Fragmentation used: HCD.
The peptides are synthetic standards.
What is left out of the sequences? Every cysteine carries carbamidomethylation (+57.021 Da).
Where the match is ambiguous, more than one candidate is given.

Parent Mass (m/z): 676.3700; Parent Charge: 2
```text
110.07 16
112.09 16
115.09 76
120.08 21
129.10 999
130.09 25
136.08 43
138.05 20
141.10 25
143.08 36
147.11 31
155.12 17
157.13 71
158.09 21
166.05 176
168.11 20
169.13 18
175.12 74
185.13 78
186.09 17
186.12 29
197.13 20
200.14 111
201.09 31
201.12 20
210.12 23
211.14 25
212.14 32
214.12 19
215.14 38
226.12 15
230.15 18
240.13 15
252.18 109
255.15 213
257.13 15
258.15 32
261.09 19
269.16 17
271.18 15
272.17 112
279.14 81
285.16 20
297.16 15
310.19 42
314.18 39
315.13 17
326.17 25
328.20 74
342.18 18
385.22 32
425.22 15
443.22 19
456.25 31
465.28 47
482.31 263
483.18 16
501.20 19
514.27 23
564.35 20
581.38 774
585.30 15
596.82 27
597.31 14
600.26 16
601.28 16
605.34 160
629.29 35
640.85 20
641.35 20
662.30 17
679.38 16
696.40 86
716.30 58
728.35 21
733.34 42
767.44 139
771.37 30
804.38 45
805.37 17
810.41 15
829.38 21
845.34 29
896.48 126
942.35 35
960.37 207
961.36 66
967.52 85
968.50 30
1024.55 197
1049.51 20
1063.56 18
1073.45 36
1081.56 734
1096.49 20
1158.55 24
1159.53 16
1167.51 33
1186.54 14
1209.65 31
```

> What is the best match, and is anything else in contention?
AAKGGAEADVPLPR
P(correct): 0.99

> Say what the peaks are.
581.38 → y_5
1081.56 → y_11
482.31 → y_4
255.15 → y_2-17
1024.55 → y_10
605.34 → y_12(2+)
767.44 → y_7
896.48 → y_8
272.17 → y_2
200.14 → int(AK)
696.40 → y_6
967.52 → y_9
115.09 → a_2
175.12 → y_1
328.20 → b_4
465.28 → y_4-17
310.19 → b_4-18
314.18 → int(AKGG)
143.08 → b_2
385.22 → b_5
456.25 → b_6
201.09 → int(AE)
1209.65 → y_12
771.37 → b_9
186.12 → int(KG)
596.82 → y_12-17(2+)
211.14 → int(PL)
158.09 → y_1-17
197.13 → int(VP)
641.35 → y_13(2+)+i
640.85 → y_13(2+)
564.35 → y_5-17
169.13 → int(VP-28)
315.13 → int(GGAE)
186.09 → int(GGA)
112.09 → imm. R-17
679.38 → y_6-17
585.30 → b_7
271.18 → b_3

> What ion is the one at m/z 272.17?
mz=272.17; ion=y_2; description=the last 2 residues (PR), charge 1+

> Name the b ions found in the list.
b2, b3, b4, b5, b6, b7 and b9.